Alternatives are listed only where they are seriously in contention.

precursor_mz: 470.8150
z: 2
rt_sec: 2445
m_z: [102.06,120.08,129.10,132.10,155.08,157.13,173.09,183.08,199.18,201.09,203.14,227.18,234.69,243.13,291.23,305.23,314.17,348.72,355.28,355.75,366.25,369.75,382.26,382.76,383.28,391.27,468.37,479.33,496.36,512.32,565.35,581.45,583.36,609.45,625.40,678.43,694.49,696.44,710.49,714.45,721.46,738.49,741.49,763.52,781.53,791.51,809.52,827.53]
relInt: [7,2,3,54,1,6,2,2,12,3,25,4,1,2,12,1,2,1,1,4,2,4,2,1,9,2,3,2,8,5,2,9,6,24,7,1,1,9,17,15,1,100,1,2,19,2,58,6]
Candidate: LIRLLEAL
P(correct): 99%
Chemical formula: C44H81N11O11
Theoretical neutral mass: 939.6117 Da
Error: +4.0 ppm
Explained intensity: 88%
Bonds covered: 7 of 7
Taxon: Akkermansia muciniphila
Interpreted peaks: Imm-E = 102.06, y_1 = 132.10, int. EA-CO = 173.09, int. EA-H2O = 183.08, a_2 = 199.18, int. EA = 201.09, y_2 = 203.14, b_2 = 227.18, int. LE = 243.13, b_5++ = 305.23, y_3-H2O = 314.17, y_6-H2O++ = 348.72, a_3 = 355.28, b_3-NH3 = 366.25, b_6++ = 369.75, b_3 = 383.28, a_4 = 468.37, b_4-NH3 = 479.33, b_4 = 496.36, int. RLLE = 512.32, a_5 = 581.45, b_5 = 609.45, y_6-H2O = 696.44, a_6 = 710.49, y_6 = 714.45, b_6-NH3 = 721.46, b_6 = 738.49, a_7 = 781.53, b_7-H2O = 791.51, b_7 = 809.52, y_7 = 827.53

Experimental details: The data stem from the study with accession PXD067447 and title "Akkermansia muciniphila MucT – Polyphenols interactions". Organism(s): Akkermansia muciniphila ATCC BAA-835. Conditions of this sample: strain: MucT (ATCC BAA-835); material: cells; medium: basal medium; treatment: vehicle control; time: 12 h. Digestion was done with trypsin. Fragmentation was carried out by HCD, with Orbitrap Exploris 480 as the instrument.